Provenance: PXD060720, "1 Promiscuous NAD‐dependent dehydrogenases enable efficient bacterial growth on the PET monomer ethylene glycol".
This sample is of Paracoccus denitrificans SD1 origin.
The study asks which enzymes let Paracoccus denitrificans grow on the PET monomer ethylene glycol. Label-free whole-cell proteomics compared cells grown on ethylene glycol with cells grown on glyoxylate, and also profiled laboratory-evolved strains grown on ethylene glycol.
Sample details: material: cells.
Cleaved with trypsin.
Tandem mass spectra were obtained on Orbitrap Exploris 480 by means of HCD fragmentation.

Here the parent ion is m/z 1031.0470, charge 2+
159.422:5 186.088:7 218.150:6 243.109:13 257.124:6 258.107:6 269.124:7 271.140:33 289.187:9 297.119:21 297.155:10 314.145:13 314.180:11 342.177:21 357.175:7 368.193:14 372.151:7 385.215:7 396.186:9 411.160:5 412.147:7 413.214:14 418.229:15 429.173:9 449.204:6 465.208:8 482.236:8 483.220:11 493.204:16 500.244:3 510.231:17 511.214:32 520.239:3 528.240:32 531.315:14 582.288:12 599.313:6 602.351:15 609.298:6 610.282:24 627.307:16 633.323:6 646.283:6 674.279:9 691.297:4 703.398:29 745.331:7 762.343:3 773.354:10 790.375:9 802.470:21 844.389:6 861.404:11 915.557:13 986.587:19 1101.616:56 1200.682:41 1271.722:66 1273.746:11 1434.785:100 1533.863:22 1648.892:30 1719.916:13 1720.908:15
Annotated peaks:
218.150	y2
289.187	y3
418.229	y4
531.315	y5
602.351	y6
703.398	y7
802.470	y8
915.557	y9
986.587	y10
1101.616	y11
1200.682	y12
1271.722	y13
1434.785	y14
1533.863	y15
1648.892	y16
1719.916	y17
271.140	b3
342.177	b4
413.214	b5
528.240	b6
627.307	b7
790.375	b8
861.404	b9
396.186	b5-NH3
510.231	b6-H2O
511.214	b6-NH3
609.298	b7-H2O
610.282	b7-NH3
844.389	b9-NH3
314.180	a4
500.244	a6
599.313	a7
186.088	internal NA
243.109	internal GNA
257.124	internal NAA
258.107	internal AAD
314.145	internal GNAA
357.175	internal AADV
372.151	internal NAAD
449.204	internal ADVY
1720.908	y17+i
Best candidate: VGNAADVYAVDALVTAIEAAK
Probability correct: 0.99
Competing matches: none in contention
PTMs: none | Formula: C91H149N23O31 | Calculated mass: 2060.0790 Da | Intensity explained: 80% | Bonds covered: 17 of 20 | Taxon: Paracoccus denitrificans | Precursor neutral mass: 2060.079 Da